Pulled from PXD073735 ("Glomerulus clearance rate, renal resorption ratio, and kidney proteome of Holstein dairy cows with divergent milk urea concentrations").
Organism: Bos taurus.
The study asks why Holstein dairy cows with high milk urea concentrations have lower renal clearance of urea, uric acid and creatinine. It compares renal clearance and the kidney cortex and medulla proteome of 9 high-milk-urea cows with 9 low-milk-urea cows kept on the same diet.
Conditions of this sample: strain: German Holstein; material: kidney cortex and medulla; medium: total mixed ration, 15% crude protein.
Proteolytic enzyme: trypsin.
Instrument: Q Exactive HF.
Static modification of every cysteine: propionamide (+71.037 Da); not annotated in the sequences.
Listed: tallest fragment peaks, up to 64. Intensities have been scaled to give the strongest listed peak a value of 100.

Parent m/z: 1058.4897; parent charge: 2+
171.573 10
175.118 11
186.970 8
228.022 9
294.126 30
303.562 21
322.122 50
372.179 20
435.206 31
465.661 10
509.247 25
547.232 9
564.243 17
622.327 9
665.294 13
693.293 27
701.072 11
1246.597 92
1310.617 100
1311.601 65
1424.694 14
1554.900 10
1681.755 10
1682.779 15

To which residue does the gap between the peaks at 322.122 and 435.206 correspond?
With a residue mass of 113.084, leucine or isoleucine (L/I) matches the gap of 113.084.

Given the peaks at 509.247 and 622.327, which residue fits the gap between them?
Delta = 113.080; match: leucine or isoleucine (L/I) (residue mass 113.084).

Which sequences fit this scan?
1. CFIEEIPDETM(ox)VIGNYR - firm, 99%

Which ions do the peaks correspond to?
175.118 y1, 294.126 a2, 322.122 b2, 372.179 internal IEE, 435.206 b3, 509.247 y4, 564.243 b4, 622.327 y5, 665.294 a5, 693.293 b5, 1246.597 y11-CH4SO, 1310.617 y11, 1681.755 y14

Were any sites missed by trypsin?
Count: 0.

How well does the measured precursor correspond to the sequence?
Calculated m/z: 1058.4899; error: -0.2 ppm.